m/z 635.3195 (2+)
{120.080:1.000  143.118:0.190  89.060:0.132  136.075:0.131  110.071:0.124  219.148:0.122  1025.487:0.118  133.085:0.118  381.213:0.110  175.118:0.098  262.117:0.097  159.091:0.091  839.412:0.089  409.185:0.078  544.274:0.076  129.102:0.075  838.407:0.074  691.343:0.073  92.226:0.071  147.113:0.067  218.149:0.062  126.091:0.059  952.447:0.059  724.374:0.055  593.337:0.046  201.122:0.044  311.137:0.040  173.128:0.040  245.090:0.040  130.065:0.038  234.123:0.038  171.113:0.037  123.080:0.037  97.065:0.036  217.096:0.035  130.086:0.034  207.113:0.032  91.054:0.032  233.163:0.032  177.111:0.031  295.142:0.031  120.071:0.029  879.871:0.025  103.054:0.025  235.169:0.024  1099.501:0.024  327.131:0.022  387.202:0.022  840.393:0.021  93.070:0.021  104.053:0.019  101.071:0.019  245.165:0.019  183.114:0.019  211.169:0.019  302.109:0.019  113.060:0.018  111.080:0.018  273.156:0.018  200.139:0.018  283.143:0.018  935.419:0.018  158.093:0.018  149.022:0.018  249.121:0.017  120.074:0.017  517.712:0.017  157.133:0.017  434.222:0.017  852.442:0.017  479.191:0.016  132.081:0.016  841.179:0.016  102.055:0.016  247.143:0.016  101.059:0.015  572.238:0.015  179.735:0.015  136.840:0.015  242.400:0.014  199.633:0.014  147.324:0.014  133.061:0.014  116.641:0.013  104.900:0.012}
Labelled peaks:
imm(F): 120.080
a2: 143.118
imm(Y): 136.075
y3: 381.213
internal FN: 262.117
internal FNF: 409.185
y4: 544.274
y1-H2O: 129.102
y6: 838.407
y5: 691.343
y1: 147.113
y2: 218.149
y7: 952.447
y2-NH3: 201.122
internal FY: 311.137
internal FN-CO: 234.123
b2: 171.113
y1-NH3: 130.086
internal FF: 295.142
internal YY: 327.131
y2-H2O: 200.139
internal FY-CO: 283.143
y7-NH3: 935.419
Call: GLFNFFYYAK, near certain
Modifications: none | Precursor neutral mass: 1268.624 Da | Order taken from the database: G1-L2

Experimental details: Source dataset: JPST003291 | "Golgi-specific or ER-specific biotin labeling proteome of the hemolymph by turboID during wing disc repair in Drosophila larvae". Organism of origin: Drosophila melanogaster. Experimental condition: material: larval hemolymph; genotype: fat body Mgat2-V5-TurboID (Golgi-targeted); treatment: wing disc ablation. The protease used was trypsin. MS instrument: Q Exactive | fragmentation: HCD.